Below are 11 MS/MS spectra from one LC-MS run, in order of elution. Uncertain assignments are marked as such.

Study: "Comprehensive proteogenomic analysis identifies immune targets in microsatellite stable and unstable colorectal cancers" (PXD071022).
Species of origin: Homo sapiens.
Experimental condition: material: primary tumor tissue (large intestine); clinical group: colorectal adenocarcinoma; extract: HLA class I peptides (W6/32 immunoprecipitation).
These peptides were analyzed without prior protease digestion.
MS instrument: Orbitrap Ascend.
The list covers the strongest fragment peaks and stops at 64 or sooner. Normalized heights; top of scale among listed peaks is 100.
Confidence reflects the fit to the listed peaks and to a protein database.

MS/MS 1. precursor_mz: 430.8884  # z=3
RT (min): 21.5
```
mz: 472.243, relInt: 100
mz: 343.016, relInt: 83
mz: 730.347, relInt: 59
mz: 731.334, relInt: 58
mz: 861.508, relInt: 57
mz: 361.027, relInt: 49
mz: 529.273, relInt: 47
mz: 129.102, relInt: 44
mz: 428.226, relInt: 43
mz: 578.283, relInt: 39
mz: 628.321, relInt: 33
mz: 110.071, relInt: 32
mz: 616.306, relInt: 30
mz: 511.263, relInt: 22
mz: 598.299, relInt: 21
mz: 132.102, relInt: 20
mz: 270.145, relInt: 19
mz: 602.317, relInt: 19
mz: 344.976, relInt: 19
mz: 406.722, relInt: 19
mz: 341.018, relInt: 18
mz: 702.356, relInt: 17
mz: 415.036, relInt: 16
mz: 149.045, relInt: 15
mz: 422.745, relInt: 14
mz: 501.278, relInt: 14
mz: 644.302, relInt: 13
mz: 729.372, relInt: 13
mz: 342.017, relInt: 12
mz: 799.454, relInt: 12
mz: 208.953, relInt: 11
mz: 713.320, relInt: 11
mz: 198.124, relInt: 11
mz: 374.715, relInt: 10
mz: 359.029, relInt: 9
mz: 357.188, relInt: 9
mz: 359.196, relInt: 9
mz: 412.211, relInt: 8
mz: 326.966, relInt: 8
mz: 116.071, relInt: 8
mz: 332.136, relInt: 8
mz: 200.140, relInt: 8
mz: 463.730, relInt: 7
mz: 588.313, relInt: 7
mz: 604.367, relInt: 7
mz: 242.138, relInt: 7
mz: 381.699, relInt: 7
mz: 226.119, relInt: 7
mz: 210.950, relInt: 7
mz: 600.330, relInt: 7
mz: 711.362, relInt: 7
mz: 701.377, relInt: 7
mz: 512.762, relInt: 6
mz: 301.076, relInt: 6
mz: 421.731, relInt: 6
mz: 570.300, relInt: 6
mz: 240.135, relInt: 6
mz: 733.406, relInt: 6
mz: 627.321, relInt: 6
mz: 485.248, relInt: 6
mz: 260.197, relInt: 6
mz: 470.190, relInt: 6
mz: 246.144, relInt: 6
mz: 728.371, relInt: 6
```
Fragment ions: -
ID: unidentified

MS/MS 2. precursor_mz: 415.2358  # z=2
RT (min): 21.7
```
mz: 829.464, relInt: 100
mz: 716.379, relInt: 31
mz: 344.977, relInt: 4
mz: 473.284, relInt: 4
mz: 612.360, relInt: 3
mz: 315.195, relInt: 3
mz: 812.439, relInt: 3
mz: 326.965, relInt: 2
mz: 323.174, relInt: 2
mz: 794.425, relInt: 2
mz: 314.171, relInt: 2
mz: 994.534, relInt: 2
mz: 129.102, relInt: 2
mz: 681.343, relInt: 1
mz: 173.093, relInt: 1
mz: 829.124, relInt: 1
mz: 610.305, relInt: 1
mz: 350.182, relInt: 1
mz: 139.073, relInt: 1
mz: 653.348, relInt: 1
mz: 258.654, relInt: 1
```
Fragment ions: -
ID: unassigned

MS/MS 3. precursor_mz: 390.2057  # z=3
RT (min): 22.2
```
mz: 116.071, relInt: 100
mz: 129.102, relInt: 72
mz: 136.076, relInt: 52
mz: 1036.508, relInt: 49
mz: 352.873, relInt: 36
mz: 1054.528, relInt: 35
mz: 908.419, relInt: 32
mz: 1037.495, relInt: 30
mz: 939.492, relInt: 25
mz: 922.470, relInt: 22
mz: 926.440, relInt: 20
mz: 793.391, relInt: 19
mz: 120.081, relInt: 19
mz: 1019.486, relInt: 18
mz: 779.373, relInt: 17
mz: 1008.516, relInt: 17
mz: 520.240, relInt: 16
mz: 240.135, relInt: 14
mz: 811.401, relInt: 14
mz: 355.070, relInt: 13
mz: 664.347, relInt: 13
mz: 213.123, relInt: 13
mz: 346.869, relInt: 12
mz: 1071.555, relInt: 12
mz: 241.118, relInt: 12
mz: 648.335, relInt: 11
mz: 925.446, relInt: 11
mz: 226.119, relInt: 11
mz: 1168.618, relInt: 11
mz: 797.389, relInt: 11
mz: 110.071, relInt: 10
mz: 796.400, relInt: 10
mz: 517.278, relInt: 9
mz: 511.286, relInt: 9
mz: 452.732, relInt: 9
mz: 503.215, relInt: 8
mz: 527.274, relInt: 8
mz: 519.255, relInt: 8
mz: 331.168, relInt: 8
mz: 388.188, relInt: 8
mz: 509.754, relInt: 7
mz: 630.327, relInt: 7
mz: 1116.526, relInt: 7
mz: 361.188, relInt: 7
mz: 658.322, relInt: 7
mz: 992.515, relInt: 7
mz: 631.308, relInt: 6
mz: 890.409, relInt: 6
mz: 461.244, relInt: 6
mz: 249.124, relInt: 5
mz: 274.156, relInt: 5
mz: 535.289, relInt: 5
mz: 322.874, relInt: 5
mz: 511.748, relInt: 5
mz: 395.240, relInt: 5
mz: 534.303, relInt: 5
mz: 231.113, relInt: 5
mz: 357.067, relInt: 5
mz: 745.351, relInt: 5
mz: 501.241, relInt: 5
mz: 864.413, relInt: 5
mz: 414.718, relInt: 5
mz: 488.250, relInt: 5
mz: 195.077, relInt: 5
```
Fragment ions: 116.071 (y1) | 120.081 (imm. F) | 136.076 (imm. Y) | 240.135 (b2-H2O) | 241.118 (b2-NH3) | 388.188 (b3-NH3) | 461.244 (b7-H2O^2+) | 503.215 (b4-NH3) | 511.748 (y8-H2O^2+) | 520.240 (b4) | 527.274 (b8^2+) | 534.303 (KKYN internal) | 535.289 (DKKY internal) | 630.327 (b5-H2O) | 631.308 (b5-NH3) | 648.335 (b5) | 922.470 (b7-NH3) | 939.492 (b7) | 1036.508 (b8-NH3)
ID: KEFDKKYNP
Probability: 95%
Bonds covered: 4 of 8

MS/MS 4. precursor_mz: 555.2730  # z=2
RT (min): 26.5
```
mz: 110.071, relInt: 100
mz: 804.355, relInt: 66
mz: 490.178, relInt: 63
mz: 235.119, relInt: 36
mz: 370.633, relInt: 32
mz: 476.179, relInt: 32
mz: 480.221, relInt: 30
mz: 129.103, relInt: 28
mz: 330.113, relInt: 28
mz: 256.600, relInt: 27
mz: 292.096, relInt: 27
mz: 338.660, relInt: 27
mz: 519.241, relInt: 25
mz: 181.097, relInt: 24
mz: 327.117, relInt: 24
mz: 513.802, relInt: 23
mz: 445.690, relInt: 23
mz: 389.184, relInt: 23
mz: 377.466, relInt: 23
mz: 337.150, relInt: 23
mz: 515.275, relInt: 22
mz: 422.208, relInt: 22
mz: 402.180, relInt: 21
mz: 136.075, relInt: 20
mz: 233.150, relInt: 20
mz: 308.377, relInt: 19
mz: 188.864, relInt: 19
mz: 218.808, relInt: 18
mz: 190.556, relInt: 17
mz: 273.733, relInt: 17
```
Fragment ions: -
ID: none found

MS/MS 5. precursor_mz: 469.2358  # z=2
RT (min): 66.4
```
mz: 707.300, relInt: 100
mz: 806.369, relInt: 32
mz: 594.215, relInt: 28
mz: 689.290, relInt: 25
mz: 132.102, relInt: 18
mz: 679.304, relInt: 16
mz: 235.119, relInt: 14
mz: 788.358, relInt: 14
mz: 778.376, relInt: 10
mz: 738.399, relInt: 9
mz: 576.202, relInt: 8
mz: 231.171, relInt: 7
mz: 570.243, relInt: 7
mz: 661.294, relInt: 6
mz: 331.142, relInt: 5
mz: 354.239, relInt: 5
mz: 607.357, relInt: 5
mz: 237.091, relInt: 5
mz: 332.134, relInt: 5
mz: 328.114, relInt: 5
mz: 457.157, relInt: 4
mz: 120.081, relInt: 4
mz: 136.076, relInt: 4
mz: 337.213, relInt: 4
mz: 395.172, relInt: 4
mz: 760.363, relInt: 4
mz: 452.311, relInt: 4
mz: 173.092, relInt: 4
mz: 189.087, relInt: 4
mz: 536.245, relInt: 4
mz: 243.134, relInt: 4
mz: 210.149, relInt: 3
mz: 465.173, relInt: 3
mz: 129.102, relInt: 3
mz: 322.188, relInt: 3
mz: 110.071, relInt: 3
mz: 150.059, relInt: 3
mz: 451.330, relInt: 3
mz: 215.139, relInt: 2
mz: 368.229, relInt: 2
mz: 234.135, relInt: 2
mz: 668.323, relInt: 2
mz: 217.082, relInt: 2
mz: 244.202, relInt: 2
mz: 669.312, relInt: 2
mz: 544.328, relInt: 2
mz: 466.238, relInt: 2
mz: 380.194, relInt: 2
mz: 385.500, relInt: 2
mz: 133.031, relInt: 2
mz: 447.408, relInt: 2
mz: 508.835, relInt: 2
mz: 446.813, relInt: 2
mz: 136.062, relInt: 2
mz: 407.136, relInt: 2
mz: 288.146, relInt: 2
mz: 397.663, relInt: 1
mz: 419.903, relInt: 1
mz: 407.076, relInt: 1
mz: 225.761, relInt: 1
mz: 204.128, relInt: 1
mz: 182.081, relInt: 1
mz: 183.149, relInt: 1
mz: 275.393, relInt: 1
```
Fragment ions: 110.071 (imm. H) | 132.102 (y1) | 215.139 (EL-CO internal) | 231.171 (y2) | 235.119 (b2) | 243.134 (EL internal) | 328.114 (PDD internal) | 332.134 (b3-H2O) | 457.157 (PDDE internal) | 465.173 (b4) | 570.243 (PDDEL internal) | 576.202 (b5-H2O) | 594.215 (b5) | 669.312 (PDDELV internal) | 679.304 (a6) | 689.290 (b6-H2O) | 707.300 (b6) | 778.376 (a7) | 788.358 (b7-H2O) | 806.369 (b7)
ID: HPDDELVL
Probability: 90%
Bonds covered: 5 of 7 | Source protein: DNA polymerase delta subunit 2 (POLD2, P49005)

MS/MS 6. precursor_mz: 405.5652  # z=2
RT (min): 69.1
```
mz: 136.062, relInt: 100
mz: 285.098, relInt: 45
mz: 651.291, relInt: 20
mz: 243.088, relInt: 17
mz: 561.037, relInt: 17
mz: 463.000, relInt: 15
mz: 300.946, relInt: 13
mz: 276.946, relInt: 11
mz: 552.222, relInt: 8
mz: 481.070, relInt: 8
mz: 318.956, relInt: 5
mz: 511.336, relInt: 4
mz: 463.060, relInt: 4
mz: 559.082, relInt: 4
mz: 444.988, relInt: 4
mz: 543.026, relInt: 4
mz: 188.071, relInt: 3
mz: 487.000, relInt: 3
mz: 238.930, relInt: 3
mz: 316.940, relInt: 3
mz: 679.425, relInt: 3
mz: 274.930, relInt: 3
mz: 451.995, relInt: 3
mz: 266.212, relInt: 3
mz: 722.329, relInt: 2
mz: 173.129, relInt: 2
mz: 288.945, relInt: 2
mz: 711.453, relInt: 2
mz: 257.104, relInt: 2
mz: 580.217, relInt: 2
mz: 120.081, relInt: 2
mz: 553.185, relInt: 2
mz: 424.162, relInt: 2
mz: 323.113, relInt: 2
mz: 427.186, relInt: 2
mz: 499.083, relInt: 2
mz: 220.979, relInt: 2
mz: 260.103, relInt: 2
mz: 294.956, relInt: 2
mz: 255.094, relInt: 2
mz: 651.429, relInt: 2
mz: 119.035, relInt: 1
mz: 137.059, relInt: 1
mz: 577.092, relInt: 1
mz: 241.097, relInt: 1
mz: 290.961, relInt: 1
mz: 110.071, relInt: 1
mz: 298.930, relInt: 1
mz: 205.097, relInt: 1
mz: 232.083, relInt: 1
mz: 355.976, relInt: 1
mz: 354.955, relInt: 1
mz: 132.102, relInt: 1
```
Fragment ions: -
ID: unknown

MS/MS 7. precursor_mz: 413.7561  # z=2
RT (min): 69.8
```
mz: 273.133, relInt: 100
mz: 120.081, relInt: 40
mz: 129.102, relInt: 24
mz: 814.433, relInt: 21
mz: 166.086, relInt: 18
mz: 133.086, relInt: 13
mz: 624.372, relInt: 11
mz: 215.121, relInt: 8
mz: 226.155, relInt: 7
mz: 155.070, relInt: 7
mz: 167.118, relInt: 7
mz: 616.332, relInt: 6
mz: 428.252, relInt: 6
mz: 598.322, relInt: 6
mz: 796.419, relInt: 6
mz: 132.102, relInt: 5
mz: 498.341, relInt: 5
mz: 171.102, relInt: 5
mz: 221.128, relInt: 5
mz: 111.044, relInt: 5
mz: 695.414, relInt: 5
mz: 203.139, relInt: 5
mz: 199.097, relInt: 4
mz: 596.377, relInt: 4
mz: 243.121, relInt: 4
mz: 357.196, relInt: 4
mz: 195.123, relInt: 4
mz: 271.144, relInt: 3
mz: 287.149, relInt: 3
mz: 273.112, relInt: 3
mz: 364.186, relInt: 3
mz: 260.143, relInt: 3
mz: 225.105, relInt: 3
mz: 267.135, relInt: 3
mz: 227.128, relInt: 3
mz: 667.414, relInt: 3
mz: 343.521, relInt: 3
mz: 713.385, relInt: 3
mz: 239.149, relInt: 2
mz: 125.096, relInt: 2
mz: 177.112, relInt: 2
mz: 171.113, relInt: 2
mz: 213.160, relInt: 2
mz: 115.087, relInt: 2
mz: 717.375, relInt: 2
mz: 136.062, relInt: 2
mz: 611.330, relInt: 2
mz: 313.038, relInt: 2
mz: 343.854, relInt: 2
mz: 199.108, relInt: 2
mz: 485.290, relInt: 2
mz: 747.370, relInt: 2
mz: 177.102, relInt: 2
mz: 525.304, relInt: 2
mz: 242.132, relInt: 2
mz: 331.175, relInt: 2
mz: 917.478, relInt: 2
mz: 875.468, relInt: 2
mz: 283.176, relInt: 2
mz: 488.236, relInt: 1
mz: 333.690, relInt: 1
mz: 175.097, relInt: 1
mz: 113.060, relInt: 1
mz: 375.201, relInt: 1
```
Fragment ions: 132.102 (y1) | 203.139 (y2) | 428.252 (b4) | 525.304 (b5) | 596.377 (a6) | 624.372 (b6) | 667.414 (a7) | 695.414 (b7)
ID: KEGLPVAL
Probability: 70%
Close rivals: none of these [30%]

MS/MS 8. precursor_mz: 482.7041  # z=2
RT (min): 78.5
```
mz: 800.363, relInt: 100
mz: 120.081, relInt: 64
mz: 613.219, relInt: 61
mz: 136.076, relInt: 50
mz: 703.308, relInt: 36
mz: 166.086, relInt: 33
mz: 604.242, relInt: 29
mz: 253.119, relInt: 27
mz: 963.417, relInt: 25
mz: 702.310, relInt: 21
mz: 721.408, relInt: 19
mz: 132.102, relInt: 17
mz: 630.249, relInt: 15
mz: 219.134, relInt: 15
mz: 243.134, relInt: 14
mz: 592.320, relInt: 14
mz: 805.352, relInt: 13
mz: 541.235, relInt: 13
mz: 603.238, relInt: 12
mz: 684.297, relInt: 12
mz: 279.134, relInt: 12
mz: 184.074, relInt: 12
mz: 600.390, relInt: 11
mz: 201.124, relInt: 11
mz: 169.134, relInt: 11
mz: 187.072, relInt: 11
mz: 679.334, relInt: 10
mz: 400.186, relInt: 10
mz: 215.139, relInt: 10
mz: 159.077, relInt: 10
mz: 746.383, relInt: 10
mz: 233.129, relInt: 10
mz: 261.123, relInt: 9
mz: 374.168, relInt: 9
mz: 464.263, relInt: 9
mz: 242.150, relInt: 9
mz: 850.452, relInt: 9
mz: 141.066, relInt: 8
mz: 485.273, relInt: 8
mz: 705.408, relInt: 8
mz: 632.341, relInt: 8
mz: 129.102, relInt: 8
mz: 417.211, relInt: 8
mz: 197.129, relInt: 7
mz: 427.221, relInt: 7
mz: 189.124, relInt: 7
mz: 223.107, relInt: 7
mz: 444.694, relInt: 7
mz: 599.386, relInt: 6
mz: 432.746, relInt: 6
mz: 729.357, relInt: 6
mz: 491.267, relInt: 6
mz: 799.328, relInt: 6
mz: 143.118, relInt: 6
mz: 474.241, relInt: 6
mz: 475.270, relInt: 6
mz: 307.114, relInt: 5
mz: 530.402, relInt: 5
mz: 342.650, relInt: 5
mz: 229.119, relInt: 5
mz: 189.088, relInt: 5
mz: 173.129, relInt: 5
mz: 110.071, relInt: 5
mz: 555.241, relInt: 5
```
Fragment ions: 110.071 (imm. H) | 120.081 (imm. F) | 166.086 (y1) | 189.088 (b2) | 342.650 (b7^2+) | 555.241 (b6) | 604.242 (y5) | 684.297 (b7) | 799.328 (b8)
ID: STATHGEDF
Probability: 70%
Close rivals: none of these [30%]

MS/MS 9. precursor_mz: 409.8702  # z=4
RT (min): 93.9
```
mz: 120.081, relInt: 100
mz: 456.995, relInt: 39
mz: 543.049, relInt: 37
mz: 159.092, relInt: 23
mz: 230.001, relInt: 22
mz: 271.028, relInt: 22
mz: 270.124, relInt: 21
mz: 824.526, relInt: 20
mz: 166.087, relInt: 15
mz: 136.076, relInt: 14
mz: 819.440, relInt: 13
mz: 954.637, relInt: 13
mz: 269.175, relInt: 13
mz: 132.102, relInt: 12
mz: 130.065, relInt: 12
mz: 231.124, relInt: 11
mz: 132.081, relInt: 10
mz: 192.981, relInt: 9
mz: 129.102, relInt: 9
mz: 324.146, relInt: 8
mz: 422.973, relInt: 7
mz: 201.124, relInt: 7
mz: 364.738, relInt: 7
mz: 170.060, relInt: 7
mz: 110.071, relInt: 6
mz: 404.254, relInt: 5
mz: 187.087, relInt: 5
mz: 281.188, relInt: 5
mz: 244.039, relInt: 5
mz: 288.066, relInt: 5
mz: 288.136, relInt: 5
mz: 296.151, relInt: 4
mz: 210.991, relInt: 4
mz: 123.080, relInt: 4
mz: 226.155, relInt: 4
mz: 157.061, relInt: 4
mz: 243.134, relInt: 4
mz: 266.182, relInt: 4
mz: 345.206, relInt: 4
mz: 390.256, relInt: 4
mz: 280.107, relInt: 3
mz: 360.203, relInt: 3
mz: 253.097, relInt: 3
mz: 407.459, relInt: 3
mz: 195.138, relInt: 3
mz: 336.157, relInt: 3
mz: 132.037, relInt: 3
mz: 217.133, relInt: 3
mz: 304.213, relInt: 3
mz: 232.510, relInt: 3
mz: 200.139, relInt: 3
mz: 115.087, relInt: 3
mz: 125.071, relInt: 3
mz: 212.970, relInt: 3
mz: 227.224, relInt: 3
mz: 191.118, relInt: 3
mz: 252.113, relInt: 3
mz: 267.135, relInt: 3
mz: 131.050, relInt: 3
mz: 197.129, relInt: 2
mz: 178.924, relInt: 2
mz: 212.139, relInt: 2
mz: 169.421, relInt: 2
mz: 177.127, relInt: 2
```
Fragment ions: -
ID: not identified

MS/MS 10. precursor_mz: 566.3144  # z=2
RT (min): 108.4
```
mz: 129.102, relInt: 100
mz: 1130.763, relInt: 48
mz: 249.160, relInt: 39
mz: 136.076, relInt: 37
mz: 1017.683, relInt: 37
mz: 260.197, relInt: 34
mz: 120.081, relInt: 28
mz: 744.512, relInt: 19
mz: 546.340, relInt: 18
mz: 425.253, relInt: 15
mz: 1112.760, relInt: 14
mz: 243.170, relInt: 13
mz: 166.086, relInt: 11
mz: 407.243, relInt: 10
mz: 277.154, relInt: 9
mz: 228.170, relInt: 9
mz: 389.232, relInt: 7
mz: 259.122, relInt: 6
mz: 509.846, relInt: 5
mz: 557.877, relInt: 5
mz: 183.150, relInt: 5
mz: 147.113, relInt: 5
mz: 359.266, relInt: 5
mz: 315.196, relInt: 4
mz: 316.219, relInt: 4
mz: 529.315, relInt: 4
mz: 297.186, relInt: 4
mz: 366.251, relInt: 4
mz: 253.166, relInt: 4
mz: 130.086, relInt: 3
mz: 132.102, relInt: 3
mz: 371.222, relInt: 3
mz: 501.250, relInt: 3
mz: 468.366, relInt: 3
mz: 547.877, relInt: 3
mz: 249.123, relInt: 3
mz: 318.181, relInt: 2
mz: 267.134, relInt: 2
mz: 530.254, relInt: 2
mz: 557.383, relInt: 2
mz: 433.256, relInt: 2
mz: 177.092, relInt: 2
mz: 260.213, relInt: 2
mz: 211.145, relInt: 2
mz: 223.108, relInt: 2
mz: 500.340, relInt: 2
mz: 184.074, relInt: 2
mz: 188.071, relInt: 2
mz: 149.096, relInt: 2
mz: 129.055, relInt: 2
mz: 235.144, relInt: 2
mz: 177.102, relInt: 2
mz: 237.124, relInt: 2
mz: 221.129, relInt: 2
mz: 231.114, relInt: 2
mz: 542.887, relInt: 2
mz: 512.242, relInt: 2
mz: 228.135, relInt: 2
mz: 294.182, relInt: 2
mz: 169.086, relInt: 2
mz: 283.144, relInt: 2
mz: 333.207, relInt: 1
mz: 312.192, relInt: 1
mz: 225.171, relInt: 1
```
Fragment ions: -
ID: unassigned

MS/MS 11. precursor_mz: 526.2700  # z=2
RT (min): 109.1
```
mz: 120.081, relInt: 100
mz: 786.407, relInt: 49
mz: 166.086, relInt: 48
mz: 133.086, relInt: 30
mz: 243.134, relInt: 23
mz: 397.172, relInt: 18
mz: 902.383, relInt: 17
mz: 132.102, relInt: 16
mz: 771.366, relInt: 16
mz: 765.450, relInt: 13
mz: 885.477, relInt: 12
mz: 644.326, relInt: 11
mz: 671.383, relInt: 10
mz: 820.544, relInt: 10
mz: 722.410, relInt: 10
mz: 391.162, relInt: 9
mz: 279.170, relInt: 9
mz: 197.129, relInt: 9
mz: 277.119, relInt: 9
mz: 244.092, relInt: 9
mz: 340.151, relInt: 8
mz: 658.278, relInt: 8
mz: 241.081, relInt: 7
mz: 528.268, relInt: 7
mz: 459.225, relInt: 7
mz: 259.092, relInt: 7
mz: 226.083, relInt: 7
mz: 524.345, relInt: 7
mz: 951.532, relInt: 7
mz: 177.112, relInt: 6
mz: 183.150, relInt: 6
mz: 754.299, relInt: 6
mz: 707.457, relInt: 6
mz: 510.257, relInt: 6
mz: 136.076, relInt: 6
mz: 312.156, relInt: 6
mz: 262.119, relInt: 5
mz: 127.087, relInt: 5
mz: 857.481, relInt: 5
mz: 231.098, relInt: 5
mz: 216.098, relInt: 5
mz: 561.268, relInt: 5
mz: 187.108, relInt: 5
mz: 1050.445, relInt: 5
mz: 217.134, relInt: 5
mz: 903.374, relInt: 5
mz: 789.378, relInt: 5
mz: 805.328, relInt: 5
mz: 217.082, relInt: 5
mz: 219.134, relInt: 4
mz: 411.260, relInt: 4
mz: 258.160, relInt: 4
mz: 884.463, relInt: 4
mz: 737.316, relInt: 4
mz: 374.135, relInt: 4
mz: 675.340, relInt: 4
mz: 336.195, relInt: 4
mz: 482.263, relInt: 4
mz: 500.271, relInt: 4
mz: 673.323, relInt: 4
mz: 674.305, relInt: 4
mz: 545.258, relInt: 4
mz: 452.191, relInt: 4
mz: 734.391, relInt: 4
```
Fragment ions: -
ID: no reliable match